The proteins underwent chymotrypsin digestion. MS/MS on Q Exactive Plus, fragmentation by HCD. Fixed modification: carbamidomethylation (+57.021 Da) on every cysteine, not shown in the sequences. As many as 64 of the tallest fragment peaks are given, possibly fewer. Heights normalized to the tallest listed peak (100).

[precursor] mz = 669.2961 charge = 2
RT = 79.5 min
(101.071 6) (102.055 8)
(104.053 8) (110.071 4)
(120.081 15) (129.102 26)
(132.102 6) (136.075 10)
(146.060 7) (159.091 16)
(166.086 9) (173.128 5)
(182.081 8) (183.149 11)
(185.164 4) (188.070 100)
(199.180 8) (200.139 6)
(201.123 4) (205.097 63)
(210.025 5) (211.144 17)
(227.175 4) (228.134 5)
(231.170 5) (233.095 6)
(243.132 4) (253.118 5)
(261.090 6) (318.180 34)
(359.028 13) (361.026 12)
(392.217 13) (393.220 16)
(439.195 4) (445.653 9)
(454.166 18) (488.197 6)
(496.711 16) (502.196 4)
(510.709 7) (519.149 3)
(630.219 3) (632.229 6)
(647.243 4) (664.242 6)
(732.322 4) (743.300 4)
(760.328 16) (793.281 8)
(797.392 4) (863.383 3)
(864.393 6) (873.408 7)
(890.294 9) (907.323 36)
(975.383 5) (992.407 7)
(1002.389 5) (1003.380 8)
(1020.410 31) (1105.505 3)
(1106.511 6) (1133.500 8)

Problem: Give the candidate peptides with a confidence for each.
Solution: MEKCDENILW
Assignment confidence: 0.99

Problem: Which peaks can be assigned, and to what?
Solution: [(205.097, "y1"), (907.323, "b7"), (318.180, "y2"), (1020.410, "b8"), (454.166, "b7^2"), (159.091, "imm W"), (445.653, "b7-NH3^2"), (890.294, "b7-NH3"), (104.053, "imm M"), (1003.380, "b8-NH3"), (793.281, "b6"), (102.055, "imm E"), (1133.500, "b9"), (510.709, "b8^2"), (261.090, "b2"), (664.242, "b5"), (233.095, "a2"), (502.196, "b8-NH3^2"), (1105.505, "a9"), (519.149, "internal CDEN")]

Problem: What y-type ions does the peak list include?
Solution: y1 and y2.

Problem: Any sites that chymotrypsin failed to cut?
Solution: Missed cleavage count: 1; located after L9.

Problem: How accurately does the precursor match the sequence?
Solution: The expected m/z is 669.2969, making the error -1.1 ppm.

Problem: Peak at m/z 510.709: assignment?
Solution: The ion at m/z 510.709 is b8^2, corresponding to the first 8 residues (MEKCDENI), charge 2+.